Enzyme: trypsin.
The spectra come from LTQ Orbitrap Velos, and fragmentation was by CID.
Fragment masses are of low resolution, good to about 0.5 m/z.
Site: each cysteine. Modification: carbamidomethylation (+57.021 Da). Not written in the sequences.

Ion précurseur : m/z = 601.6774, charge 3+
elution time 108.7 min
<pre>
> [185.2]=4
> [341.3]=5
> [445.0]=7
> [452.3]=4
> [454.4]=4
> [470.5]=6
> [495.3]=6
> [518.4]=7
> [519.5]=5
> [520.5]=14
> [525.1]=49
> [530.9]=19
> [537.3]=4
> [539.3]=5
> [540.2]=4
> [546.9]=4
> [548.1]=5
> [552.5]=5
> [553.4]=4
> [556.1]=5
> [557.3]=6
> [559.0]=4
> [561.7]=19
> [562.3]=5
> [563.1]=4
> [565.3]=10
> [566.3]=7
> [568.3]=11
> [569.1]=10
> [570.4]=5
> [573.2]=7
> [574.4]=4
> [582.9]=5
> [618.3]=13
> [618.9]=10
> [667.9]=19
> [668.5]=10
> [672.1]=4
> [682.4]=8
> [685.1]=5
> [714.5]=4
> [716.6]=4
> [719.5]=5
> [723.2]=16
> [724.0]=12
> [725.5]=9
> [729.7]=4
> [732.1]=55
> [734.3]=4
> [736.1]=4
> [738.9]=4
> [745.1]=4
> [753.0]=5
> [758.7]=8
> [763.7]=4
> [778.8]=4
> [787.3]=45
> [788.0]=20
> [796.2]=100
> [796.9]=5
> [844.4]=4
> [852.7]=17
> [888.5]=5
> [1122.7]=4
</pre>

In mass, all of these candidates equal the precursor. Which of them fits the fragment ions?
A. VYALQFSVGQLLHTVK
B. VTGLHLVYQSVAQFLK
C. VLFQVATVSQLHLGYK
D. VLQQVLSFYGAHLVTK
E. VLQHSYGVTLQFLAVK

Best fit: D

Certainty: high
Explained peaks:
185.2: a2
341.3: b3
445.0: y8^2
452.3: b4-17
518.4: y9^2
525.1: y14-18^3
530.9: b9-18^2 or y14^3
561.7: y10^2
568.3: b5 or b10^2
618.3: y11^2
667.9: y12^2
668.5: y6
723.2: y13-18^2
725.5: y7
732.1: y13^2
787.3: y14-18^2 or y14-17^2
796.2: y14^2
852.7: y15^2
888.5: y8
1122.7: y10